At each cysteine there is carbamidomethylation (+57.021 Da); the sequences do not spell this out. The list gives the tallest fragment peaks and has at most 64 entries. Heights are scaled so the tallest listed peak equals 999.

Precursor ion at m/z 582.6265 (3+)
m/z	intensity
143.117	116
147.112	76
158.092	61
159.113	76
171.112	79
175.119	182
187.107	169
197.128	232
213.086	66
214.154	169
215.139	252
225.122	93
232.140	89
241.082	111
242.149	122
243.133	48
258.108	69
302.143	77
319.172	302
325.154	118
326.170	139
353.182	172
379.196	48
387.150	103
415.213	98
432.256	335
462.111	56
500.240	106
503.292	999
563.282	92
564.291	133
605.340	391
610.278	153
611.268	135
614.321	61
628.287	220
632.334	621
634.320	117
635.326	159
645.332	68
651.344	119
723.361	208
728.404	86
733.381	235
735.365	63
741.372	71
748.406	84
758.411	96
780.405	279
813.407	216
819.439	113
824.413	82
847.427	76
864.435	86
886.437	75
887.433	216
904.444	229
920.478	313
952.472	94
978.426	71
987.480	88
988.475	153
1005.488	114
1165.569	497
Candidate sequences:
1) QIQEEITGNTEALSGR [0.99]
Modified residues: none | Elemental formula: C71H120N22O29 | Theoretical neutral mass: 1744.8592 Da | Mass error: -0.8 ppm | Taxon: Homo sapiens | Stretches of unproven order: Q1-I2, Q3-E5
Identified fragments:
143.117	116	?
147.112	76	?
158.092	61	y1-NH3
159.113	76	?
171.112	79	?
175.119	182	y1
187.107	169	?
197.128	232	int(IT-H2O)
213.086	66	?
214.154	169	a2
215.139	252	int(IT)
225.122	93	b2-NH3
232.140	89	y2
241.082	111	?
242.149	122	b2
243.133	48	int(EI)
258.108	69	int(QE)
302.143	77	y3-NH3
319.172	302	y3
325.154	118	?
326.170	139	?
353.182	172	b3-NH3
379.196	48	?
387.150	103	int(QEE)
415.213	98	y8-H2O(2+)
432.256	335	y4
462.111	56	?
500.240	106	?
503.292	999	y5
563.282	92	?
564.291	133	?
605.340	391	?
610.278	153	b5-H2O
611.268	135	b5-NH3
614.321	61	y6-H2O
628.287	220	b5
632.334	621	y6
634.320	117	?
635.326	159	?
645.332	68	?
651.344	119	?
723.361	208	b6-H2O
728.404	86	?
733.381	235	y7
735.365	63	?
741.372	71	b6
748.406	84	?
758.411	96	?
780.405	279	?
813.407	216	?
819.439	113	?
824.413	82	b7-H2O
847.427	76	y8
864.435	86	?
886.437	75	y9-H2O
887.433	216	?
904.444	229	y9
920.478	313	?
952.472	94	?
978.426	71	?
987.480	88	y10-H2O
988.475	153	y10-NH3
1005.488	114	y10
1165.569	497	?

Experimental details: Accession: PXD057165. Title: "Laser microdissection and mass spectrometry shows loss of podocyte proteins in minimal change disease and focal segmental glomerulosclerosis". The sample derives from Homo sapiens. Protease used: trypsin. Acquired on Q Exactive.